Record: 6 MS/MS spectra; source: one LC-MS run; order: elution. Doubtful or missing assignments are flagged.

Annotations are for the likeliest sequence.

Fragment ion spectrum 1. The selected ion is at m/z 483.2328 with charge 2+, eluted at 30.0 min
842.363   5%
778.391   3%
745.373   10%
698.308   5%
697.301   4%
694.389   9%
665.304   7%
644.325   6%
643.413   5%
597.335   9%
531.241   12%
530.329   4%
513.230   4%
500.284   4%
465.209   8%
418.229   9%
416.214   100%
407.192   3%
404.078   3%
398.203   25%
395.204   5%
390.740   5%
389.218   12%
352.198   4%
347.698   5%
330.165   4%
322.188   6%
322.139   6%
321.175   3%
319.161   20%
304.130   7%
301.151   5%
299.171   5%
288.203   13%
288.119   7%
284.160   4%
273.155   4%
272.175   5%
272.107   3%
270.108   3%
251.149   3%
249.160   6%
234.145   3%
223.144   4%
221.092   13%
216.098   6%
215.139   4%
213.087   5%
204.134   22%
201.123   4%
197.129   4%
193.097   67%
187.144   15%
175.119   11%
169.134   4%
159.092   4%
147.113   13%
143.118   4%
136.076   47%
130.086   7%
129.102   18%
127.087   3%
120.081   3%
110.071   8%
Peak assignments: y1-H2O at 129.102 | y1-NH3 at 130.086 | immonium Y at 136.076 | y1 at 147.113 | internal TL-CO at 187.144 | a2 at 193.097 | internal TL-H2O at 197.129 | y2 at 204.134 | internal DP at 213.087 | internal TL at 215.139 | b2 at 221.092 | internal PN[Deamidated]G at 270.108 | y3-H2O at 301.151 | b3-H2O at 304.130 | y3 at 319.161 | b3 at 322.139 | internal TLD at 330.165 | y4-H2O at 398.203 | y4 at 416.214 | y5-H2O at 513.230 | y5 at 531.241 | y6 at 644.325 | y7 at 745.373
Likeliest peptide: GYTLDPN[Deamidated]GK, 99%
Explained intensity: 65%; Bonds covered: 7 of 8

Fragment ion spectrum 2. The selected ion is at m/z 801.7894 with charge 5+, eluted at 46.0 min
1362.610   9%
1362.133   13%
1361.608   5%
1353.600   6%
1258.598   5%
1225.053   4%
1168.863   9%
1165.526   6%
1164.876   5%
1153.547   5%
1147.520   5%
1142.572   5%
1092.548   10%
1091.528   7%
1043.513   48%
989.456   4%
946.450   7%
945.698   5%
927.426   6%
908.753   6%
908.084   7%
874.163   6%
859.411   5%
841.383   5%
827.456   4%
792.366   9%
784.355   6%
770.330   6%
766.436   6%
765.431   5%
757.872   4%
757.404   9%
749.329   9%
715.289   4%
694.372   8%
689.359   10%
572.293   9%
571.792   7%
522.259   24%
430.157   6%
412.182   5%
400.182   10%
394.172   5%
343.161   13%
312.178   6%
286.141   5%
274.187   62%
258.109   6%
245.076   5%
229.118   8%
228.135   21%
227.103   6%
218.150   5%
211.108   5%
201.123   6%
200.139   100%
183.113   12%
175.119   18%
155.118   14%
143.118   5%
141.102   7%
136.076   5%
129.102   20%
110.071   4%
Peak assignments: immonium H at 110.071 | y1 at 175.119 | a2 at 200.139 | internal ID-CO at 201.123 | b2-NH3 at 211.108 | internal PE at 227.103 | b2 at 228.135 | internal ID at 229.118 | internal ED at 245.076 | internal QE at 258.109 | y2 at 274.187 | internal IDG at 286.141 | b3 at 343.161 | b4 at 400.182 | internal PEQG at 412.182 | internal GDQE at 430.157 | y9 2+ at 522.259 | y10 2+ at 571.792 | y10 2+ iso1 at 572.293 | y6 at 689.359 | y13 2+ at 757.872 | y24 3+ at 908.084 | y8 at 946.450 | y9 at 1043.513 | y10 at 1142.572
Likeliest peptide: NIDGIGDQEVIKPENGEHQDSTLKEDVPEQGKDDVR via the M+1 peak, 80%; alternatively NIDGIGDQEVIKPEN[Deamidated]GEHQDSTLKEDVPEQGKDDVR, 10%

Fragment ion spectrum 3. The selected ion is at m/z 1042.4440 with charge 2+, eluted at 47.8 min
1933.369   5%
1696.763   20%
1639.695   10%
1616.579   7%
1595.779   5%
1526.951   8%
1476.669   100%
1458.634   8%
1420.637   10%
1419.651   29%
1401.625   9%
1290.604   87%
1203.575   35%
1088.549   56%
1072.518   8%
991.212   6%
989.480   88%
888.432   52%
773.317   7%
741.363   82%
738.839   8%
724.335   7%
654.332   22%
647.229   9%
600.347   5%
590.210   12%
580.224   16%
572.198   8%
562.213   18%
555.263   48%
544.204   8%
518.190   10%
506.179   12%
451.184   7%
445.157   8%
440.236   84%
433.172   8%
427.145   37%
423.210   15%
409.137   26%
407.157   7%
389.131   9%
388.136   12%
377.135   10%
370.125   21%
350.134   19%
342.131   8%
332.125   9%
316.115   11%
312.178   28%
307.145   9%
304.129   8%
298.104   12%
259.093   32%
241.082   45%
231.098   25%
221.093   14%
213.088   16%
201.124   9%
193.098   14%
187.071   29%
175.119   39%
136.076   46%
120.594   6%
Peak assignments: immonium Y at 136.076 | y1 at 175.119 | internal EG at 187.071 | internal GY-CO at 193.098 | internal VT at 201.124 | internal GY at 221.093 | a2 at 231.098 | b2-H2O at 241.082 | b2 at 259.093 | internal EEG-H2O at 298.104 | y2 at 312.178 | internal EEG at 316.115 | internal EGY-H2O at 332.125 | internal EGY at 350.134 | b3-H2O at 370.125 | b3 at 388.136 | internal GESD at 389.131 | internal EGYG at 407.157 | y3-NH3 at 423.210 | b4-H2O at 427.145 | y3 at 440.236 | b4 at 445.157 | y4 at 555.263 | b5-H2O at 590.210 | b6-H2O at 647.229 | y5 at 654.332 | y6-NH3 at 724.335 | y13 2+ at 738.839 | y6 at 741.363 | y7 at 888.432 | y8 at 989.480 | y9 at 1088.549 | y10 at 1203.575 | y11 at 1290.604 | y12 at 1419.651 | y13 at 1476.669 | y15 at 1696.763
Likeliest peptide: EEEGYGESDVTFSVN[Deamidated]QHR, 98%
Explained intensity: 82%; Bonds covered: 16 of 17

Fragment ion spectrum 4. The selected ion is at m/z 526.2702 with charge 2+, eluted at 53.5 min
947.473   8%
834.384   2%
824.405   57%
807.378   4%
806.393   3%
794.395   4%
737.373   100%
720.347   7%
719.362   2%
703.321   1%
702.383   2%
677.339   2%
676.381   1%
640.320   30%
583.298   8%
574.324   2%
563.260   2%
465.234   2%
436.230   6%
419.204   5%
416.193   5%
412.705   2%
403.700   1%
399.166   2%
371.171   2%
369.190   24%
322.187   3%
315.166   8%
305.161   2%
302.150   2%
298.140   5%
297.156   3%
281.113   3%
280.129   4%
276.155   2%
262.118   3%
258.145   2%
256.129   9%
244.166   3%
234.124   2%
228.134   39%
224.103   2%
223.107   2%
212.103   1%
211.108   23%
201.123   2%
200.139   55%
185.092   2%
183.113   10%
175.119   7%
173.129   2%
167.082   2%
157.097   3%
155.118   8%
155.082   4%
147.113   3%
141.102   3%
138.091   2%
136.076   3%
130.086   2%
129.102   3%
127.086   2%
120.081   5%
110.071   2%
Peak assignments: immonium F at 120.081 | internal PG-CO at 127.086 | internal PG at 155.082 | internal SP-CO at 157.097 | internal SP-H2O at 167.082 | internal LS-CO at 173.129 | y1 at 175.119 | internal LS-H2O at 183.113 | internal SP at 185.092 | a2 at 200.139 | internal LS at 201.123 | b2-NH3 at 211.108 | b2 at 228.134 | internal FN-CO at 234.124 | internal FN at 262.118 | b3-H2O at 297.156 | b3-NH3 at 298.140 | internal PGF at 302.150 | y2-NH3 at 305.161 | b3 at 315.166 | y2 at 322.187 | y6 2+ at 369.190 | y7-H2O 2+ at 403.700 | y7 2+ at 412.705 | internal PGFN at 416.193 | y3-NH3 at 419.204 | y3 at 436.230 | internal PGFNF at 563.260 | y4 at 583.298 | y5 at 640.320 | y6-NH3 at 720.347 | y6 at 737.373 | y7-H2O at 806.393 | y7-NH3 at 807.378 | y7 at 824.405
Likeliest peptide: NLSPGFNFR, 99%
Explained intensity: 84%; Bonds covered: 7 of 8

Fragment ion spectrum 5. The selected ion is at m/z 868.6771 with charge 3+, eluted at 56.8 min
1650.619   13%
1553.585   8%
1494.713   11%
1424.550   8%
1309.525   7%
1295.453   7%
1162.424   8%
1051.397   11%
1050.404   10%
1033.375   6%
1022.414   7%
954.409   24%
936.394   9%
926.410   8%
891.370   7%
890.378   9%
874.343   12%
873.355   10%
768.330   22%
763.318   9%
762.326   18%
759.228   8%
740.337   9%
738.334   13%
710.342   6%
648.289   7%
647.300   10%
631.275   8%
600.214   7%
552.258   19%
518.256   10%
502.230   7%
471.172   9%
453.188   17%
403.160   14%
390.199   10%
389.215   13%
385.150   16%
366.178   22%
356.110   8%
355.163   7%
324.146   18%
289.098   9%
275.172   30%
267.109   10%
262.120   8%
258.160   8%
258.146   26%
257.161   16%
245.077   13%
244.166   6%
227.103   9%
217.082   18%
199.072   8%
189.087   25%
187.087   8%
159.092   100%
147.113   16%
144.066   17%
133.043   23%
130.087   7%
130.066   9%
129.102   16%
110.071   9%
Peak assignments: immonium H at 110.071 | y1-H2O at 129.102 | y1-NH3 at 130.087 | immonium C(cam) at 133.043 | y1 at 147.113 | immonium W at 159.092 | a2 at 189.087 | b2-H2O at 199.072 | b2 at 217.082 | internal PE at 227.103 | internal ED at 245.077 | y2-H2O at 257.161 | y2-NH3 at 258.146 | internal EH at 267.109 | y2 at 275.172 | internal HW at 324.146 | internal VEH at 366.178 | b3-H2O at 385.150 | y3 at 389.215 | b3 at 403.160 | internal EHW at 453.188 | internal PEED at 471.172 | b4 at 502.230 | y4 at 518.256 | internal WVEH at 552.258 | internal PEEDE at 600.214 | b5 at 631.275 | y5 at 647.300 | a6 at 740.337 | y6 at 762.326 | b6 at 768.330 | y7-H2O at 873.355 | y7-NH3 at 874.343 | y7 at 891.370 | a7 at 926.410 | b7-H2O at 936.394 | b7 at 954.409 | y8 at 1051.397 | y9-H2O at 1162.424 | y13 at 1650.619
Likeliest peptide: DTWVEHWPEEDEC[Carbamidomethyl]Q[Deamidated]DEENQK, 80%; alternatively DTWVEHWPEEDEC[Carbamidomethyl]QDEEN[Deamidated]QK, 15%

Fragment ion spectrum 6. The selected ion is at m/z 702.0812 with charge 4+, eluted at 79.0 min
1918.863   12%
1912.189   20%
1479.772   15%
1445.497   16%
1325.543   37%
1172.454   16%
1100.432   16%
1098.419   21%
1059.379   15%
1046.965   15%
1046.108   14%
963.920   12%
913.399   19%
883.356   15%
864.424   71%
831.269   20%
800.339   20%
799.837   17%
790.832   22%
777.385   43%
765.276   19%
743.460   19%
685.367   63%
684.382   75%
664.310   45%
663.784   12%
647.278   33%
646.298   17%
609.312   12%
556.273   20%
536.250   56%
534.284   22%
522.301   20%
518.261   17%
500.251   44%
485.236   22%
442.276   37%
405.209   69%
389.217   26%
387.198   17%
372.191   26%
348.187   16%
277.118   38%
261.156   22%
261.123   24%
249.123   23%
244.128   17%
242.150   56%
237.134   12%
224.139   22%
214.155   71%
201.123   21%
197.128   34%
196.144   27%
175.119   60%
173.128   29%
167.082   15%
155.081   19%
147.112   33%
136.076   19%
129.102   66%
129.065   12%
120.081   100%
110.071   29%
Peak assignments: immonium H at 110.071 | immonium F at 120.081 | y1-H2O at 129.102 | y1 at 147.112 | internal PG at 155.081 | internal SL-CO at 173.128 | internal SL at 201.123 | a2 at 214.155 | b2-H2O at 224.139 | b2 at 242.150 | y2-NH3 at 244.128 | internal FE-CO at 249.123 | y2 at 261.156 | internal FE at 277.118 | y3 at 348.187 | b3-NH3 at 372.191 | y4-H2O at 387.198 | b3 at 389.217 | y4 at 405.209 | b4-H2O at 500.251 | b4 at 518.261 | y5 at 536.250 | y6-H2O at 646.298 | y6-NH3 at 647.278 | y6 at 664.310 | y7 at 777.385 | b14-NH3 2+ at 799.837 | b14-NH3 2+ iso1 at 800.339 | y8 at 864.424 | b16-NH3 2+ at 913.399
Likeliest peptide: QIFEPGLGMEHC[Carbamidomethyl]DTLNVSLQMGSNK, 90%
Explained intensity: 58%; Bonds covered: 11 of 24

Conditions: Sample species: Homo sapiens. Sample details: clinical group: histologically normal; time: adult; material: urinary bladder; extract: basic reversed-phase peptide fractionation; method: basic reversed-phase fractionation, LTQ Orbitrap Elite; fraction: 17. The proteins underwent trypsin digestion. Fragmentation by HCD.